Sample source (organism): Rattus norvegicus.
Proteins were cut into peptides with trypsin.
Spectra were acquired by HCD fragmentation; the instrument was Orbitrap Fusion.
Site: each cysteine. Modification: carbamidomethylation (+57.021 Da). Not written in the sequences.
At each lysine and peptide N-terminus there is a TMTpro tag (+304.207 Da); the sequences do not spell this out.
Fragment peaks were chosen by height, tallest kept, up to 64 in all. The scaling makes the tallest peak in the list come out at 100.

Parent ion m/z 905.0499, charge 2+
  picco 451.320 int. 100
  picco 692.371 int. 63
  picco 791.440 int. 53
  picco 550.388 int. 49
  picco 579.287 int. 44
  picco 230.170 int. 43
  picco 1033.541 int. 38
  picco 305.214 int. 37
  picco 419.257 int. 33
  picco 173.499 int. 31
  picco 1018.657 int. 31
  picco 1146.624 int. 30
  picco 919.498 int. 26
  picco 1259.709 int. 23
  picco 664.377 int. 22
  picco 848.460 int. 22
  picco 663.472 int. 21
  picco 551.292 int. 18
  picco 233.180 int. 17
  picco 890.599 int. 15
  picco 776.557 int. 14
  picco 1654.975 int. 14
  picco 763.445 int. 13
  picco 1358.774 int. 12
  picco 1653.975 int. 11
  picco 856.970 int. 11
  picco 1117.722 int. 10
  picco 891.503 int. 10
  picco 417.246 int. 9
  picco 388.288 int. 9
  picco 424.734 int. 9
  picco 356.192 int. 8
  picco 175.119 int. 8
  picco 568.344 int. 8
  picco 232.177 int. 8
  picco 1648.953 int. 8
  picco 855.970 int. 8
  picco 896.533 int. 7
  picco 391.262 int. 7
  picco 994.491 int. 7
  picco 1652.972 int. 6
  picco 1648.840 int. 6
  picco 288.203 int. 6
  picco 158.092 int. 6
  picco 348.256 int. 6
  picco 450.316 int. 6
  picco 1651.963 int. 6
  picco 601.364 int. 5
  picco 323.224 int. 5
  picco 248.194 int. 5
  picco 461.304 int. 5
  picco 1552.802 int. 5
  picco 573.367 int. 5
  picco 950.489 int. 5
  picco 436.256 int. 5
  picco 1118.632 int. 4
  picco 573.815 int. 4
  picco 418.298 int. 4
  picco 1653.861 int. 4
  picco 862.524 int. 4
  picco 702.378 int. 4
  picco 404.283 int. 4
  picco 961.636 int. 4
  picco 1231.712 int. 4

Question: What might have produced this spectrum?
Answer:
- NCLVGANLLVK, confident

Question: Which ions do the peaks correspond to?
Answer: {"305.214": "cleaved tag", "356.192": "internal GANL", "391.262": "a1", "419.257": "b1", "451.320": "y1", "550.388": "y2", "551.292": "a2", "579.287": "b2", "663.472": "y3", "664.377": "a3", "692.371": "b3", "763.445": "a4", "776.557": "y4", "791.440": "b4", "848.460": "b5", "890.599": "y5", "891.503": "a6", "896.533": "prec-NH3^2+", "919.498": "b6", "961.636": "y6", "1018.657": "y7", "1033.541": "b7", "1117.722": "y8", "1118.632": "a8", "1146.624": "b8", "1231.712": "a9", "1259.709": "b9", "1358.774": "b10"}

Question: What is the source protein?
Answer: NT-3 growth factor receptor (Ntrk3, Q03351), residues 684 to 694.

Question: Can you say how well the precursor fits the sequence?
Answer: Calculation gives m/z 905.0492, hence an error of +0.7 ppm.

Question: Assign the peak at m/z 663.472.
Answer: Peak m/z 663.472 -> y3: the last 3 residues (LVK), charge 1+.